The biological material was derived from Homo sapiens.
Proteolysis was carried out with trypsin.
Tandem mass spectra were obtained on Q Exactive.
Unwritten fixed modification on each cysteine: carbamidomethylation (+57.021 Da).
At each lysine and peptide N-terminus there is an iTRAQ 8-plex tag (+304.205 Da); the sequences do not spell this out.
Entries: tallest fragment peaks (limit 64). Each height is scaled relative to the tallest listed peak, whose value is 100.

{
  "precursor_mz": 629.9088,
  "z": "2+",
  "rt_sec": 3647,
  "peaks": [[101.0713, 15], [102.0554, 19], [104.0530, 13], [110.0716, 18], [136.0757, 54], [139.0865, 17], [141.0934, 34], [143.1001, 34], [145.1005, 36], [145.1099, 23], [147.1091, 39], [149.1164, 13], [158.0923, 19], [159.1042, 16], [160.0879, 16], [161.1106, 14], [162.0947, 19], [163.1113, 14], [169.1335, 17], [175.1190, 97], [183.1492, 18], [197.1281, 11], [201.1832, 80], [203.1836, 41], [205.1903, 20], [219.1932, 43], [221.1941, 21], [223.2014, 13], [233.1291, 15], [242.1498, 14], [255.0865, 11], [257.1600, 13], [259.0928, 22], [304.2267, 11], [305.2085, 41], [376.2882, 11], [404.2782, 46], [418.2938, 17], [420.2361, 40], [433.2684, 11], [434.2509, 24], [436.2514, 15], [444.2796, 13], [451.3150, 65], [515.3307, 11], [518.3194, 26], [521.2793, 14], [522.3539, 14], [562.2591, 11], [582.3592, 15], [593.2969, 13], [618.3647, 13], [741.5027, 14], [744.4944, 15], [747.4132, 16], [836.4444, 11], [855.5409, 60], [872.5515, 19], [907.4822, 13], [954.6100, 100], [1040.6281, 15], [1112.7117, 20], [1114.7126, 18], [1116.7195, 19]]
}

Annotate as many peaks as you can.
175.1190 = y1, 515.3307 = y4, 741.5027 = y6, 855.5409 = y7, 404.2782 = b1, 518.3194 = b2, 744.4944 = b4, 872.5515 = b5, 158.0923 = y1-NH3, 257.1600 = y2-NH3, 376.2882 = a1, 101.0713 = immonium Q

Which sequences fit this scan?
VNLLQIVR
ID confidence: almost certain

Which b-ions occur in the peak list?
b1, b2, b4 and b5.